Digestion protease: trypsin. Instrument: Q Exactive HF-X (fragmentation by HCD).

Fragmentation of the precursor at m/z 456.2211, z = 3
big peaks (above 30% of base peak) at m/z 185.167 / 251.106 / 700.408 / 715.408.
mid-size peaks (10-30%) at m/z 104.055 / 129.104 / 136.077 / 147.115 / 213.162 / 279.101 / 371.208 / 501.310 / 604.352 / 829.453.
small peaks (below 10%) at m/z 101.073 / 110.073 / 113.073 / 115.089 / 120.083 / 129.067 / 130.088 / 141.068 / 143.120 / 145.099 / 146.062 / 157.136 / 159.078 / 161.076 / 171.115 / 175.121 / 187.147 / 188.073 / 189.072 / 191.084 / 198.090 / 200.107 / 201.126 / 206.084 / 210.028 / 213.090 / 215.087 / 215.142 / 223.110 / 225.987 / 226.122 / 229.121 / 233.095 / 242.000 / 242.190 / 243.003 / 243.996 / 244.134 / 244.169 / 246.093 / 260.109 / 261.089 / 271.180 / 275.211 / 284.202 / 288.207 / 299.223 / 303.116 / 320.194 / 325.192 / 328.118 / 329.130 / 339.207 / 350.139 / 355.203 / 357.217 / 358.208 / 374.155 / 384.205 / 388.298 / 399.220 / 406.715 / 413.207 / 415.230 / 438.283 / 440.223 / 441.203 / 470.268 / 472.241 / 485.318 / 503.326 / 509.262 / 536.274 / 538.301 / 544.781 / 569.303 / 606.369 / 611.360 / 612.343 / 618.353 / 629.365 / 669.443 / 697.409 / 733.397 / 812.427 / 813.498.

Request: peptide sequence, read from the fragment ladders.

Neutral mass 1365.641 Da (precursor m/z 456.2211, 3+).

y series read C-terminus first; origin at water plus a proton (19.018):
y1 147.115: +128.097 = K
y2 275.211: +128.096 = K
y3 388.298: +113.087 = L/I
y4 503.326: +115.028 = D
y5 618.353: +115.027 = D
y6 715.408: +97.055 = P
y7 829.453: +114.045 = N
Between the last y ion and the whole peptide (MH+): 537.20 = a gap, not read here

Starting from a proton (1.007), the b series reads from the N-terminus:
b2 279.101: +278.094 = possibly D + Y, or F + M, or M + M(+15.99)
b3 350.139: +71.038 = A

Between the cleavages of b 350.139 and y 829.453, by the precursor mass: 188.06 = possibly G + M, or S + T

That gives [gap 278.094]A[gap 188.06]NPDDLKK; these steps do not settle the rest. L = Leu or Ile.

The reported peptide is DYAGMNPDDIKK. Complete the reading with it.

278.094 = DY (calculated 278.090)
188.06 = GM (calculated 188.062)
Total: 1365.623 Da calculated, 1365.641 Da from the precursor.

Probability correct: 99%
Ion assignments:
104.055	imm(M)
129.104	y1-H2O
130.088	y1-NH3
136.077	imm(Y)
147.115	y1
251.106	a2
260.109	AGM internal
261.089	b2-H2O
275.211	y2
279.101	b2
303.116	GMN internal
328.118	PDD internal
350.139	b3
357.217	DIK internal
358.208	y6^2
374.155	AGMN internal
388.298	y3
406.715	y7-NH3^2
415.230	y7^2
441.203	PDDI internal
472.241	y8-NH3^2
485.318	y4-H2O
503.326	y4
509.262	y9^2
544.781	y10^2
569.303	PDDIK internal
618.353	y5
715.408	y6
812.427	y7-NH3
829.453	y7